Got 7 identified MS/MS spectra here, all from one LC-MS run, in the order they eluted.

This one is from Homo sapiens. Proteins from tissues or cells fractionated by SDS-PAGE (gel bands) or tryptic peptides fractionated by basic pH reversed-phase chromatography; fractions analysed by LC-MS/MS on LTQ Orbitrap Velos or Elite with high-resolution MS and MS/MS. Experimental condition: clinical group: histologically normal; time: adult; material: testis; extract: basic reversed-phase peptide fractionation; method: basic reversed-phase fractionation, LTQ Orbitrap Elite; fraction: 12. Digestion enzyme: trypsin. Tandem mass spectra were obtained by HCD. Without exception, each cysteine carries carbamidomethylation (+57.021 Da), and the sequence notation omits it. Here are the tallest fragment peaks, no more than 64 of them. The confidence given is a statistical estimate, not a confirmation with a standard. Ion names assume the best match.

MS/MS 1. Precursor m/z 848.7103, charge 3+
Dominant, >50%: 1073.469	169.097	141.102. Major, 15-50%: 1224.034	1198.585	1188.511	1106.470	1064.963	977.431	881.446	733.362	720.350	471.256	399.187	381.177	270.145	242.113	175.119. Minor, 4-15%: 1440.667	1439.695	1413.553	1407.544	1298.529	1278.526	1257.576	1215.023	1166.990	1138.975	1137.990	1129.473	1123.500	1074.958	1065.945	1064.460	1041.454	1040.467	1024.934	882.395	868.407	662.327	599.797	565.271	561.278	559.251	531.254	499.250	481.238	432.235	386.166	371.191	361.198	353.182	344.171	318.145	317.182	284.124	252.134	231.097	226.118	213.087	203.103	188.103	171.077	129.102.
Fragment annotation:
141.102: a2
169.097: b2
175.119: y1
203.103: internal-TT
213.087: internal-TE-H2O
231.097: internal-TE
252.134: b3-H2O
270.145: b3
344.171: y2-NH3
361.198: y2
371.191: a4
381.177: b4-H2O
399.187: b4
432.235: y3
561.278: y4
662.327: y5
733.362: y6
977.431: y8
1024.934: y18^2+
1064.460: y19-H2O^2+
1064.963: y19-NH3^2+
1073.469: y19^2+
1106.470: y9
1129.473: y20-NH3^2+
1137.990: y20^2+
1188.511: y21^2+
1215.023: y22-H2O^2+
1224.034: y22^2+
1278.526: y11
Interpretation: PATEPPREGTTEGDEEDATEAWR
Match probability: 0.99
Modified residues: none
Elemental formula: C105H158N30O44
Protein match: Vacuolar fusion protein MON1 homolog A (MON1A, Q86VX9)
Measured neutral mass: 2543.109 Da

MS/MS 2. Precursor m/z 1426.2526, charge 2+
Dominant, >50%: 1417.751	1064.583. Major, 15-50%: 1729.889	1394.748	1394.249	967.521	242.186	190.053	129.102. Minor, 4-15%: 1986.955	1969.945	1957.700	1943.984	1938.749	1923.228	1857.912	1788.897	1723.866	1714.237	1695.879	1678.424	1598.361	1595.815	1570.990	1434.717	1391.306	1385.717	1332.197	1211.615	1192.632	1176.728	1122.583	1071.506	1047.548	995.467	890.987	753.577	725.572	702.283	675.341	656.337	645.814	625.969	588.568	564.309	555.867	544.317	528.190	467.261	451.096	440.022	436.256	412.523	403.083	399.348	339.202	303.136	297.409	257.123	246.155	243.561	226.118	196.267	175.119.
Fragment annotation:
175.119: y1
190.053: b1
226.118: internal-PQ
242.186: internal-LK
246.155: y2
257.123: internal-QQ
303.136: b2
339.202: internal-QPL
436.256: internal-PQPL
467.261: internal-QPLQ
544.317: y5
564.309: internal-PQPLQ
656.337: b5
967.521: y9
1047.548: y10-NH3
1064.583: y10
1122.583: b9
1192.632: y11
1394.249: p-CH4SO^2+
1394.748: p-CH4SO^2+ iso1
1417.751: y13
1434.717: b12
1729.889: y16
1857.912: y17
Interpretation: [Acetyl]-M[Oxidation]LKPQPLQQPSQPQQPPPTQQAVAR
Match probability: 0.90
Modified residues: acetylation on the N-terminus and oxidation on M1
Elemental formula: C124H203N37O38S
Protein match: Ataxin-2-like protein (ATXN2L, Q8WWM7)
Measured neutral mass: 2850.491 Da

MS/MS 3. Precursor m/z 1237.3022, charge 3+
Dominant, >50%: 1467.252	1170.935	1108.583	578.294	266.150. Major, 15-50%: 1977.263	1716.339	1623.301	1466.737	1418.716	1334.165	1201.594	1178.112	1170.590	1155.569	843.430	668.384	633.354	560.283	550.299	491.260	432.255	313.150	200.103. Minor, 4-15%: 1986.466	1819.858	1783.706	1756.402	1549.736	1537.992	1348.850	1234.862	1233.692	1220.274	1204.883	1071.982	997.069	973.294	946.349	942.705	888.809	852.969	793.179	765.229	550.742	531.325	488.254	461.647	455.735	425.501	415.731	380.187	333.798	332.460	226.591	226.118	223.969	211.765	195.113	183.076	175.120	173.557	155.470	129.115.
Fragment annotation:
175.120: y1
183.076: b2-NH3
200.103: b2
226.118: internal-PAG
266.150: internal-PPA
313.150: internal-PQS
432.255: y4
491.260: internal-PPAPQ
531.325: y5
578.294: internal-PPAPQS
668.384: y6
1108.583: y10
1178.112: y23^2+
1334.165: y26^2+
1466.737: y29^2+
Interpretation: AQPPAPQSPPAPQSPPAGTLSGLSQTHPSQQHVGLSR as its M+1 isotope
Match probability: 0.85
Modified residues: none
Elemental formula: C160H254N50O52
Protein match: Latent-transforming growth factor beta-binding protein 2 (LTBP2, Q14767)
Measured neutral mass: 3708.885 Da (M+1 peak)

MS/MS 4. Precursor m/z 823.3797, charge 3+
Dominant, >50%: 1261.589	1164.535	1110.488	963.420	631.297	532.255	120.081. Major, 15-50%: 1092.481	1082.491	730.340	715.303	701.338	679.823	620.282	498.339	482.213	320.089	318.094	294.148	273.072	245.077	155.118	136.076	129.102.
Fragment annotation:
120.081: imm F
129.102: y1-H2O
136.076: imm Y
245.077: internal-ED
482.213: b8^2+
532.255: y4
620.282: b5
631.297: y10^2+
679.823: y11^2+
730.340: internal-PPDEYK
963.420: b8
1082.491: a9
1092.481: b9-H2O
1110.488: b9
1164.535: y9
1261.589: y10
Interpretation: FTFHSVEDFPPPDEYKPCQK
Match probability: 0.90
Modified residues: only the fixed ones
Elemental formula: C114H158N26O34S
Protein match: WAS/WASL-interacting protein family member 3 (WIPF3, A6NGB9)
Measured neutral mass: 2467.117 Da

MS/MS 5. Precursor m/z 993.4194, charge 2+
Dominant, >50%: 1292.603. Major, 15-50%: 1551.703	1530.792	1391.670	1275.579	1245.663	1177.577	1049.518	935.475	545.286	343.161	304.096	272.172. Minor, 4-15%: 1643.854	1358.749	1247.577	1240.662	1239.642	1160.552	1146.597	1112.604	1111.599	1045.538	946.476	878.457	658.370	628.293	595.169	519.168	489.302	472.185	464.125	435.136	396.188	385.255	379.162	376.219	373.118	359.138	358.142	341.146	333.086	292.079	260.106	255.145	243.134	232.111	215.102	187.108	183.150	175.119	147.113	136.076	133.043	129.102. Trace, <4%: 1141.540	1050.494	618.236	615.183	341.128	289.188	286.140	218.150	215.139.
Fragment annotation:
133.043: imm C(cam)
136.076: imm Y
175.119: y1
187.108: internal-VN[Deamidated]-CO
215.102: internal-VN[Deamidated]
232.111: internal-CV-CO
255.145: y2-NH3
260.106: internal-CV
272.172: y2
292.079: internal-MC
304.096: b3
343.161: internal-VN[Deamidated]Q
385.255: y3
435.136: b4
545.286: y4
595.169: b5
658.370: y5
878.457: y7
935.475: y8
1049.518: y9
1160.552: y10-NH3
1177.577: y10
1275.579: y11-NH3
1292.603: y11
1391.670: y12
1551.703: y13
Interpretation: GDMMCVN[Deamidated]QNGGYLCIPR
Match probability: 0.99
Modified residues: deamidation on N7
Elemental formula: C80H128N24O27S4
Protein match: Fibulin-5 (FBLN5, Q9UBX5)
Measured neutral mass: 1984.824 Da

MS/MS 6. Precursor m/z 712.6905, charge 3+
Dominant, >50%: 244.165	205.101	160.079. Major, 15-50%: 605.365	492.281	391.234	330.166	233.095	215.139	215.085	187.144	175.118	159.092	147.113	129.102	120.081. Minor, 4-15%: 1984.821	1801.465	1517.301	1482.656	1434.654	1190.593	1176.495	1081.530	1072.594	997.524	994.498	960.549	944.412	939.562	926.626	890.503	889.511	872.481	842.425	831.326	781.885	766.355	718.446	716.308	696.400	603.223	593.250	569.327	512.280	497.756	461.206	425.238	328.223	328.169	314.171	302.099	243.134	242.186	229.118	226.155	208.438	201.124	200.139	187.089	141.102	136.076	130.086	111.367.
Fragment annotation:
120.081: imm F
129.102: y1-H2O
130.086: y1-NH3
147.113: y1
187.144: internal-TL-CO
201.124: internal-LD-CO
205.101: a2
215.085: b2-H2O
215.139: internal-TL
226.155: y2-H2O
229.118: internal-LD
233.095: b2
242.186: internal-LK
244.165: y2
302.099: internal-N[Deamidated]DA
328.169: b3-H2O
328.223: internal-LIT
330.166: internal-TLD
391.234: y3
461.206: b4
492.281: y4
605.365: y5
718.446: y6
766.355: b14^2+
781.885: y14^2+
872.481: y8-NH3
889.511: y8
960.549: y9
994.498: y18-NH3^2+
1176.495: b10
1190.593: y11
1434.654: y13
Interpretation: MTLDLKDEN[Deamidated]DAGNLITFPK
Match probability: 0.99
Modified residues: deamidation on N9
Elemental formula: C93H150N22O33S
Protein match: Serine/threonine-protein kinase 31 (STK31, Q9BXU1)
Measured neutral mass: 2135.050 Da

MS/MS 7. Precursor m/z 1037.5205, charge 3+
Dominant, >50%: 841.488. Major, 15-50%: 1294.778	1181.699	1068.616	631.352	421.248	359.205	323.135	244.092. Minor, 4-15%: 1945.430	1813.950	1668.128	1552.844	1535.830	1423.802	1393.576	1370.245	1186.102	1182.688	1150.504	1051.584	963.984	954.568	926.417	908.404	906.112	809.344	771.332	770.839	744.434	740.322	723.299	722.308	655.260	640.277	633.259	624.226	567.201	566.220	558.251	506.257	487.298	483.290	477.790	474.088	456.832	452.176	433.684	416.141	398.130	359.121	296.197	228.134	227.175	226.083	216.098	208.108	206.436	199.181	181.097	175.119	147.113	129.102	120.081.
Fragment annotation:
120.081: imm F
175.119: y1
199.181: internal-II-CO
208.108: b2-H2O
216.098: internal-NE-CO
226.083: internal-NE-H2O
227.175: internal-II
228.134: internal-VQ
244.092: internal-NE
323.135: b3-NH3
359.121: internal-NEN[Deamidated]
359.205: y3
416.141: internal-NEN[Deamidated]G
421.248: y8^2+
452.176: b4-NH3
477.790: y9^2+
483.290: internal-PIGSK
487.298: y4
566.220: b5-H2O
567.201: b5-NH3
624.226: b6-NH3
631.352: y6
722.308: b7-H2O
723.299: b7-NH3
740.322: b7
744.434: y7
809.344: b8-H2O
841.488: y8
908.404: b9-H2O
926.417: b9
954.568: y9
1051.584: y10-NH3
1068.616: y10
1150.504: b11-H2O
1181.699: y11
1186.102: y21^2+
1294.778: y12
1393.576: b13-H2O
1423.802: y13
1535.830: y14-NH3
1552.844: y14
1813.950: y16
Interpretation: QPNEN[Deamidated]GVSVQNENFEEIINLPIGSKPSR
Match probability: 0.85
Other contenders: QPN[Deamidated]ENGVSVQNENFEEIINLPIGSKPSR (prob. 0.10)
The fragments leave the site open.
Modified residues: deamidation on N5
Elemental formula: C133H212N38O48
Protein match: Ensconsin (MAP7, Q14244)
Measured neutral mass: 3109.540 Da